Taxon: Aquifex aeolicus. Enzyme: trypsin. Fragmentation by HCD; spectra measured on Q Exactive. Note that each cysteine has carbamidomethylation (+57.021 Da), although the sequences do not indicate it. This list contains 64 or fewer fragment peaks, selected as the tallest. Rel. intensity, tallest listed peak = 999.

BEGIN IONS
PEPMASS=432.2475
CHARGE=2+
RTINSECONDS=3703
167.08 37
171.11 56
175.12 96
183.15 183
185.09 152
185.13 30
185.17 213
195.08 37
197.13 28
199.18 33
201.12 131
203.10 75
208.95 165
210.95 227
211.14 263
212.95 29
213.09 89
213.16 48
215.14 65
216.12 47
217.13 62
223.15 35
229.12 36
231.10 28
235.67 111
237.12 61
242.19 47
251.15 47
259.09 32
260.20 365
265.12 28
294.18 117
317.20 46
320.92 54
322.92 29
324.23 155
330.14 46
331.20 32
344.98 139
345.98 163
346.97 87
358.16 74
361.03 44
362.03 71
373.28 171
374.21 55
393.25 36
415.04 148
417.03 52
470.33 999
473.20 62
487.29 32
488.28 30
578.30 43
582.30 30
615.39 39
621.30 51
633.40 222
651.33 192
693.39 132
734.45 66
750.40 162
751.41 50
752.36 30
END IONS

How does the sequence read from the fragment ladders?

A neutral mass of 862.480 Da follows from the precursor at m/z 432.2475 with charge 2+.

y ladder, starting at 19.018 for water plus a proton, read from the C-terminus:
y2 260.20: +241.18 = possibly K + L/I
y3 373.28: +113.08 = L/I
y4 470.33: +97.05 = P
y5 633.40: +163.07 = Y
y6 734.45: +101.05 = T
MH+ - last y ion: 129.04 = E

That gives ETYPL<gap 241.18>; these steps do not settle the rest. Each L may be isoleucine.

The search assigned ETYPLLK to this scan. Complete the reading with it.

241.18 Da is LK, whose residues add up to 241.179.
Its calculated mass is 862.480 Da, and the precursor gives 862.480.

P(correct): 0.99
Peak assignments: a2 203.10, b2-H2O 213.09, b2 231.10, y4++ 235.67, y2-H2O 242.19, y2 260.20, y5++ 317.20, int(PLL) 324.23, y3 373.28, int(YPL) 374.21, y4 470.33, b4-H2O 473.20, y5 633.40, y6 734.45